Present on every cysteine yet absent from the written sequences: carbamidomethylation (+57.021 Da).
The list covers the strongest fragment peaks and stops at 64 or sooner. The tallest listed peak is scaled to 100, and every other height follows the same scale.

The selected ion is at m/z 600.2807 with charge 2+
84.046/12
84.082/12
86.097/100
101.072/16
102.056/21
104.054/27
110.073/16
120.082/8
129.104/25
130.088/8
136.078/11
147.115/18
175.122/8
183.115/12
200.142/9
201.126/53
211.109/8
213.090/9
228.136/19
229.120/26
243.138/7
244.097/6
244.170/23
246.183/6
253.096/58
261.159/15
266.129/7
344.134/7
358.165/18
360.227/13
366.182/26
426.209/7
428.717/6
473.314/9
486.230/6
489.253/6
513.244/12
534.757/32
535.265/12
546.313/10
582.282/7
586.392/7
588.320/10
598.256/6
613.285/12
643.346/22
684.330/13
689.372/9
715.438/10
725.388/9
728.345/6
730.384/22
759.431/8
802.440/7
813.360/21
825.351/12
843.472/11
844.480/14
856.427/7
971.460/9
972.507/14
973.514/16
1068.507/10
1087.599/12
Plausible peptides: {"MPDMHVNMPK": "99%"}
Formula: C50H82N14O14S3 | Cleavages seen: 9 of 9 | From protein: Neuroblast differentiation-associated protein AHNAK (AHNAK, Q09666) | Organism: Homo sapiens | Neutral mass: 1198.547 Da | Order not fixed by the main ion series: none
Peak annotations:
* 84.082 = K-NH3 immonium
* 104.054 = M immonium
* 110.073 = H immonium
* 129.104 = y1-H2O
* 130.088 = y1-NH3
* 147.115 = y1
* 244.170 = y2
* 344.134 = b3
* 428.717 = y7 2+
* 486.230 = y8 2+
* 489.253 = y4
* 534.757 = y9 2+
* 588.320 = y5
* 725.388 = y6
* 825.351 = b7
* 856.427 = y7
* 971.460 = y8
* 1068.507 = y9
Probably mixed in: DIELSPEAQAK (2+), giving b2 229.120, b3 358.165, y6 643.346, y7 730.384, y8 843.472, y9 972.507

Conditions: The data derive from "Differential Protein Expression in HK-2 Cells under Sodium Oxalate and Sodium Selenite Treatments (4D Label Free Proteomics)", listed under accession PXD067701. The origin of the sample is Homo sapiens. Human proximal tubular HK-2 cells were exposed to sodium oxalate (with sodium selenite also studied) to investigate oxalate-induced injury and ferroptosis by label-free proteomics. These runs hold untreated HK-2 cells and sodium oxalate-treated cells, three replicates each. Proteolysis: trypsin. The fragmentation method was HCD, and the measurements were made on Q Exactive.